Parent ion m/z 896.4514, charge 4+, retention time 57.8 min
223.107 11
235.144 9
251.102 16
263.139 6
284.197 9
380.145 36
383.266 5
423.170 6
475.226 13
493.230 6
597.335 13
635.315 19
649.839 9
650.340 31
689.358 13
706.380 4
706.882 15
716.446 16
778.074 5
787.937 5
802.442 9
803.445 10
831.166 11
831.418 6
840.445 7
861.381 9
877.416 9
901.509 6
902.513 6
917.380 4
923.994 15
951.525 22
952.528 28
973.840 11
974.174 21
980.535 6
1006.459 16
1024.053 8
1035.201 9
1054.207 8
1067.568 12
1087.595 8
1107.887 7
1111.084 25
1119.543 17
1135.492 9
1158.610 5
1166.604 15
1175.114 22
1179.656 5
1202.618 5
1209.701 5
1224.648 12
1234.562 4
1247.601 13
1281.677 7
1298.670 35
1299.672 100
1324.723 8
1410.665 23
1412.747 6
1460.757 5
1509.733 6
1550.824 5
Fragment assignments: y6+ (716.446) | y10+ (1209.701) | y11+ (1324.723) | y13++ (787.937) | y16++ (923.994) | y17++ (980.535) | y18++ (1024.053) | y19++ (1067.568) | y20++ (1111.084) | y21++ (1175.114) | y22++ (1224.648) | y26+++ (973.840) | y28+++ (1035.201) | y29+++ (1054.207) | b2+ (263.139) | b3+ (423.170) | b10+ (1135.492) | b11+ (1234.562) | y21-NH3++ (1166.604) | a2+ (235.144) | internal DYT (380.145) | internal IDYT (493.230) | y26+++ 13C (974.174)
Proposed peptide: VYC[Carbamidomethyl]GPSPSC[Propionamide]LVQSSSLSNAHIDYTTKPAIIFR (0.35); or other (0.65)
Precursor neutral mass: 3581.776 Da

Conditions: Species: Homo sapiens. Recorded for this sample: strain: JVM2; material: nuclear protein extract; genotype: BioID2 only (control); treatment: doxycycline 0.1 ug/mL and biotin 50 uM; time: 24 h; extract: streptavidin pull-down of biotinylated proteins. The protease used was trypsin. Instrument used: Orbitrap Fusion Lumos. Fragmentation used: HCD.